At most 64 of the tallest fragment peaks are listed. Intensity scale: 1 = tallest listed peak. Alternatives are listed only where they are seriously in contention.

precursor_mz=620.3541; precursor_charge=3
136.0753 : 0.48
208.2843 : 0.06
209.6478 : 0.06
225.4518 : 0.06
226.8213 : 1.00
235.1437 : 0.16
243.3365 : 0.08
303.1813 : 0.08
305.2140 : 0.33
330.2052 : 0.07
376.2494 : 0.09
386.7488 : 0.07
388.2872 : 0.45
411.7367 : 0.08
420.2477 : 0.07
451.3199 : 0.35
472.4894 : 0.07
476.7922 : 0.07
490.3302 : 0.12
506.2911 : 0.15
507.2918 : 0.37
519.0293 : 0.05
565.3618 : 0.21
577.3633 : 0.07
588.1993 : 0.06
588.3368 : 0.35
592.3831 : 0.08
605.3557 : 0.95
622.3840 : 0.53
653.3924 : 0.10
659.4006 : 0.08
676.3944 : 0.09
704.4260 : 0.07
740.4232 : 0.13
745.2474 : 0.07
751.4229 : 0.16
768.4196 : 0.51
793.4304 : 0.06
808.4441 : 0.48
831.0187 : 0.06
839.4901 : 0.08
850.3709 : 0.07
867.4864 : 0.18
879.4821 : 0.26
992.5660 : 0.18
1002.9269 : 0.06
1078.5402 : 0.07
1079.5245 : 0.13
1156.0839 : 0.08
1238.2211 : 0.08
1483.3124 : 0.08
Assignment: DGK[+304.2071]YVLAGEGNK[+304.2071] (firm, 99%)
Modified residues: a TMTpro tag on K3 and a TMTpro tag on K12 | Chemical formula: C70[13C]14H137N17[15N]4O25 | Precursor mass error: -2.2 ppm | Backbone bonds with an ion: 9 of 11 | Order taken from the database: D1-K3
Ions assigned: Imm-Y = 136.0753 | b(3)++ = 303.1813 | tag ion = 305.2140 | y(1) = 451.3199 | GK[+304.2071] internal = 490.3302 | y(2) = 565.3618 | a(3) = 577.3633 | b(3) = 605.3557 | y(3) = 622.3840 | GK[+304.2071]Y internal = 653.3924 | a(4) = 740.4232 | y(4) = 751.4229 | b(4) = 768.4196 | y(5) = 808.4441 | a(5) = 839.4901 | b(5) = 867.4864 | y(6) = 879.4821 | y(7) = 992.5660

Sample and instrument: The enzyme used for digestion was trypsin. Instrument | Orbitrap Fusion Lumos.